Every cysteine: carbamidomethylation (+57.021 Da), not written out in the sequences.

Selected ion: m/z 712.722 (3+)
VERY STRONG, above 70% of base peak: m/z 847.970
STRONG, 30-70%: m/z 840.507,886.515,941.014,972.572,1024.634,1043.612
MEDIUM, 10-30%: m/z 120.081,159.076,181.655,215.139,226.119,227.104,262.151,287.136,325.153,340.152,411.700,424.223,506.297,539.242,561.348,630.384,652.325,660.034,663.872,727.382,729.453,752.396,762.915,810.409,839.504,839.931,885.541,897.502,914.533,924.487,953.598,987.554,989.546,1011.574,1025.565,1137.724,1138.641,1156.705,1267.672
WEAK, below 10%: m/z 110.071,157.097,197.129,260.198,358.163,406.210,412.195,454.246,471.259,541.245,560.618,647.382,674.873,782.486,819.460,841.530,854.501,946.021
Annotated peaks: {"immonium H": 110.071, "b2": 159.076, "y2": 260.198, "b4-H2O": 325.153, "b5-H2O": 424.223, "y6": 630.384, "y13++": 647.382, "y20+++": 660.034, "y7": 729.453, "y15++": 762.915, "y16++": 819.460, "y17++": 847.970, "y9": 885.541, "y18++": 897.502, "y19++": 941.014, "y10": 972.572, "y20++": 989.546, "y11": 1043.612, "y12": 1156.705}
Best hit: TGPSVGLACHLASGVVAAEVLK [99%]
Molecular formula: C93H158N26O29S
Calculated monoisotopic mass: 2135.1409 Da
Explained intensity: 40%
Bonds covered: 14 of 21
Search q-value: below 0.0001
Protein match: Possible molybdopterin biosynthesis protein MoeW (moeW, P95234)
Residues: 228-249
Organism: Mycobacterium tuberculosis

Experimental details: Source species: Mycobacterium tuberculosis H37Rv. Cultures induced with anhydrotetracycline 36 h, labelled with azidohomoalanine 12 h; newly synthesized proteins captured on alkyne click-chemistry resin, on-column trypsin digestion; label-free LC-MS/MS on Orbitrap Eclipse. The digestion used trypsin. Spectra from Orbitrap Eclipse.